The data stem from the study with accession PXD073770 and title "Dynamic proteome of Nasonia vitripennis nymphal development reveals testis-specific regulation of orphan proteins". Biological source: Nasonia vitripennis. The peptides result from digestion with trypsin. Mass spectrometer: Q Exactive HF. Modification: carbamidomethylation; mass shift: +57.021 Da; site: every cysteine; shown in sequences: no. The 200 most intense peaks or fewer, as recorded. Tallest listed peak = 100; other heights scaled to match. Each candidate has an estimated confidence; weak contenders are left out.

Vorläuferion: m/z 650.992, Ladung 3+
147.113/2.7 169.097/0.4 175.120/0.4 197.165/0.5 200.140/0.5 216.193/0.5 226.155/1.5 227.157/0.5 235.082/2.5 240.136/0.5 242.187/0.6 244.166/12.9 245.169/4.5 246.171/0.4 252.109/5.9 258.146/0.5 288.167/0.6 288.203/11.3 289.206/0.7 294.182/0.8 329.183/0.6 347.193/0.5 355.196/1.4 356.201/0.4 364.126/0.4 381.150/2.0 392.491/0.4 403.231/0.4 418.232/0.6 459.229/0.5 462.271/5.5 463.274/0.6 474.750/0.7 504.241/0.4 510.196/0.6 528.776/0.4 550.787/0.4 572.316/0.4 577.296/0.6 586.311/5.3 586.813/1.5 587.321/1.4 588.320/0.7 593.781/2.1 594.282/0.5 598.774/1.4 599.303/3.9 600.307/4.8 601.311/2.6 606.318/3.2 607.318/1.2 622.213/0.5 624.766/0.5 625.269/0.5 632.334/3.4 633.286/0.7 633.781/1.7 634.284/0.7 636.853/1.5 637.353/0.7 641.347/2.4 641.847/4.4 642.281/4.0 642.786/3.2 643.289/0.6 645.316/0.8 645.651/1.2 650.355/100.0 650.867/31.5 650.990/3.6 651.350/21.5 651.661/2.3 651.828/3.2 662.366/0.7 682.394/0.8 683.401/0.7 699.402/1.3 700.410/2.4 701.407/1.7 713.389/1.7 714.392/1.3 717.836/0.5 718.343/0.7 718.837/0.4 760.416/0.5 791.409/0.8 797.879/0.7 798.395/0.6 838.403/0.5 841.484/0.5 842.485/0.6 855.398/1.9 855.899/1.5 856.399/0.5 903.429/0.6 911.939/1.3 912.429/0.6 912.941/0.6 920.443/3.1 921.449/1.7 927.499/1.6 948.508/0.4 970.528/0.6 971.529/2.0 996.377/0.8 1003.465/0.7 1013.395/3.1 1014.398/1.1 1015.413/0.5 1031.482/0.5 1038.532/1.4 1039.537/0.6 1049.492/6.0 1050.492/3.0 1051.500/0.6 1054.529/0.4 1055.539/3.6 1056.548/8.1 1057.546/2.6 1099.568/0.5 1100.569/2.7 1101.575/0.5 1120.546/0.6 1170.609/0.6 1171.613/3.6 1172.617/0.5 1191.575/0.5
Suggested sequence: KLN(deam)GTTTNGDSTKDVAAEK (70%); alternatively KLNGTTTN(deam)GDSTKDVAAEK (15%)
Localization is not certain.
Taxon: Nasonia vitripennis
Neutral mass: 1949.954 Da
Identified fragments for the first candidate:
- 147.11: y1
- 347.19: y3
- 418.23: y4
- 632.33: y6
- 760.42: y7
- 948.51: y9
- 474.75: y9^2
- 1120.55: y11
- 797.88: y16^2
- 855.40: y17^2
- 911.94: y18^2
- 242.19: b2
- 258.15: b5^2
- 1003.47: b10
- 717.84: b14^2
- 838.40: b17^2
- 329.18: y3-H2O
- 903.43: y18-NH3^2
- 599.30: b6-NH3
- 645.32: parent-NH3^3
- 650.99: parent^3
- 645.65: parent-NH3^3 M+1
- 718.34: b14^2 M+1
- 855.90: y17^2 M+1
- 856.40: y17^2 M+2